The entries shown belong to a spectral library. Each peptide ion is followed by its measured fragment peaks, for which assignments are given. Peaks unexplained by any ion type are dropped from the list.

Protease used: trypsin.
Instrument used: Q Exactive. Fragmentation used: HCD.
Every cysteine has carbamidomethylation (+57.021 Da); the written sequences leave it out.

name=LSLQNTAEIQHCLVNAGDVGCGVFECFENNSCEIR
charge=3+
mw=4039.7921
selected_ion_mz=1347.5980
peak_mz    INTENSITY  Ion
================================
175.118    30         y(1)
201.122    9          b(2)
242.148    13         LQ internal
288.201    21         y(2)
296.195    12         b(3)-H2O
317.126    10         VGC internal
358.133    14         ENN internal
374.147    8          VGCG internal
417.245    12         y(3)
437.146    8          FEC internal
442.264    8          b(4)
577.273    19         y(4)
664.304    32         y(5)
778.346    27         y(6)
840.411    9          b(8)-NH3
892.388    50         y(7)
1021.431   42         y(8)
1168.499   45         y(9)
1311.509   10         y(10)-NH3
1328.528   66         y(10)
1395.659   12         b(12)
1439.558   9          y(11)-H2O
1440.557   10         y(11)-H2O iso1
1457.570   53         y(11)
1508.743   21         b(13)
1587.618   12         y(12)-NH3
1604.638   100        y(12)
1607.821   39         b(14)
1703.706   11         y(13)
1721.852   16         b(15)
1760.724   28         y(14)
1964.931   12         b(18)
1977.785   33         y(16)
2064.008   12         b(19)
2076.849   9          y(17)
Assignment confidence: 99%